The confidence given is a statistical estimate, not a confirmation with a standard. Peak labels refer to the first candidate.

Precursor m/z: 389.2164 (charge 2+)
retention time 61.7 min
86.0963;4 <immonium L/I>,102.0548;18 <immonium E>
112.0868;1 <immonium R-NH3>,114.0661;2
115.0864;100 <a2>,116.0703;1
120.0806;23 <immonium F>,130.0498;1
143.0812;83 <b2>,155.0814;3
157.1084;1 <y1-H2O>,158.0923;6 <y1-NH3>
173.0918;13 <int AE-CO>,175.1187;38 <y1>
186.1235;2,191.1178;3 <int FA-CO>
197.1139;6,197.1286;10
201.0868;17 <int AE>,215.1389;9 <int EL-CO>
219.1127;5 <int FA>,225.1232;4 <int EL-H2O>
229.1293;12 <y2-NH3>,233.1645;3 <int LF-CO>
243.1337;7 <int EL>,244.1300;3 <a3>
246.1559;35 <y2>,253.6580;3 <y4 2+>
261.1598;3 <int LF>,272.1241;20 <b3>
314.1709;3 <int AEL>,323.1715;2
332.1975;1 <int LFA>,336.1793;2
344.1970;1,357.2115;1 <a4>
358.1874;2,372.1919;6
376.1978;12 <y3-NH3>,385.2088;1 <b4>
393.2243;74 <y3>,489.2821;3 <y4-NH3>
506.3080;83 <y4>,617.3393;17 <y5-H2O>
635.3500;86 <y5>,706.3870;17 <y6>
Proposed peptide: AAELFAR (0.99)
Chemical formula: C35H56N10O10; Precursor error: +0.2 ppm; Explained intensity: 95%; Bond coverage: 6 of 6; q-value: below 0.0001; Neutral mass: 776.418 Da; Order taken from the database: none

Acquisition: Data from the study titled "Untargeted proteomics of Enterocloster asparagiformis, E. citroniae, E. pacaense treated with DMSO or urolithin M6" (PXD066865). Sample details: material: cell lysate; treatment: vehicle (DMSO); time: 4 h. Enzymatic digestion was performed using trypsin. Instrument = Orbitrap Fusion.